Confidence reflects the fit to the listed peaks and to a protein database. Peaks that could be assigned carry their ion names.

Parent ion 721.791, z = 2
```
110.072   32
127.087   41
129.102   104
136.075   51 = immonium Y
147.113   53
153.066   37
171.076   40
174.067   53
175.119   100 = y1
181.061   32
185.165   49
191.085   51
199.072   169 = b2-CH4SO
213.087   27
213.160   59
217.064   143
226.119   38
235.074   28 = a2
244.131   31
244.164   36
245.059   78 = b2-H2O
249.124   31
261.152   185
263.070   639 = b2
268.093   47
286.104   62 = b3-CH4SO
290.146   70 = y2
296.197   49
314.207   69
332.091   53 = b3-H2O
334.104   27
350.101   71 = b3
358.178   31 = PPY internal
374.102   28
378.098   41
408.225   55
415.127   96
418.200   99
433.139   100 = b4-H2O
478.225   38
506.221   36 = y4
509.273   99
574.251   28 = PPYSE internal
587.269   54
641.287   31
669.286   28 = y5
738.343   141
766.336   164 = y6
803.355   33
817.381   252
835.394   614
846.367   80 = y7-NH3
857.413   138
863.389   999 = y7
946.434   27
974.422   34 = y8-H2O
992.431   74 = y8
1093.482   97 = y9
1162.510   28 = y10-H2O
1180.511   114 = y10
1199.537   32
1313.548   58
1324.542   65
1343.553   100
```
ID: M(+15.99)DSTEPPYSES(+27.99)R (very likely, 85%)
Formula: C58H87N15O26S; Explained intensity: 49%; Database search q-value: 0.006; Stretches of unproven order: M1-D2, S9-E10

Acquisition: Organisms in this study: Spodoptera frugiperda and Trichoplusia ni. Sample details: strain: Sf21; material: cells; extract: tryptic peptides, high pH reversed-phase prefractionated; method: MaxQuant Andromeda peak list, HCD FTMS. Protein digestion was performed with trypsin. The software merged each recognised isotope cluster into one peak at charge 1.